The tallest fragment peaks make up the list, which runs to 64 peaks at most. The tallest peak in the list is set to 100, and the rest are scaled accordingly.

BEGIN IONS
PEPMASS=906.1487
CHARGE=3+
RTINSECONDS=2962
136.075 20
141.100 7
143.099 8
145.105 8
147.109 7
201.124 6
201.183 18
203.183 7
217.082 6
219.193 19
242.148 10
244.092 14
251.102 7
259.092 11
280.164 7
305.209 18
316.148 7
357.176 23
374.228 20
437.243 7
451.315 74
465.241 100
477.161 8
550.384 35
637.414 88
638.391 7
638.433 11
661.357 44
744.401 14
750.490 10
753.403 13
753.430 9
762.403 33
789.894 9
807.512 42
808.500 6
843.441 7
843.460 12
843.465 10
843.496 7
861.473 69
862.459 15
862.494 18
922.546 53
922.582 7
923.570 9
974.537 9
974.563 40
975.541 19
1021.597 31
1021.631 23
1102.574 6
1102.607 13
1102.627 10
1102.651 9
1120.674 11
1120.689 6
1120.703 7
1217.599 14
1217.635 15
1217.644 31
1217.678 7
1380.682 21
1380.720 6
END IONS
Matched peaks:
m/z 451.32: y1 +K(+304.21)
m/z 550.38: y2 +V
m/z 637.41: y3 +S
m/z 750.49: y4 +I
m/z 807.51: y5 +G
m/z 922.55: y6 +N(+0.98)
m/z 1021.63: y7 +V
m/z 1120.69: y8 +V
m/z 465.24: b1 +(+304.21)-C(+57.02)
m/z 661.36: b3 +PV
m/z 762.40: b4 +T
m/z 861.47: b5 +V
m/z 974.56: b6 +L
m/z 1102.63: b7 +Q
m/z 1217.64: b8 +D
m/z 1380.72: b9 +Y
m/z 1102.65: y8-H2O
m/z 744.40: b4-H2O
m/z 843.47: b5-H2O
m/z 437.24: a1
m/z 201.12: internal VT
m/z 217.08: internal SE
m/z 242.15: internal LQ
m/z 244.09: internal QD
m/z 251.10: internal YS
m/z 316.15: internal SEV
m/z 357.18: internal LQD
m/z 136.08: Y immonium
m/z 305.21: tag ion
Suggested sequence: (+304.21)-C(+57.02)PVTVLQDYSEVVN(+0.98)GISVK(+304.21) (prob. 0.98)
Calculated mass: 2715.4614 Da | Backbone bonds with an ion: 16 of 18 | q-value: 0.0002 | Organism: Arachis hypogaea | Residues the ladder does not order: P2-V3, S10-E11

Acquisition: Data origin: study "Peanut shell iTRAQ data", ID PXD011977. Taxon: Arachis hypogaea. Sample details: run type: fraction series; material: shell; extract: high-pH reversed-phase peptide fraction; itraq channels: mixed treatment conditions. The proteins underwent trypsin digestion. MS instrument: TripleTOF 5600.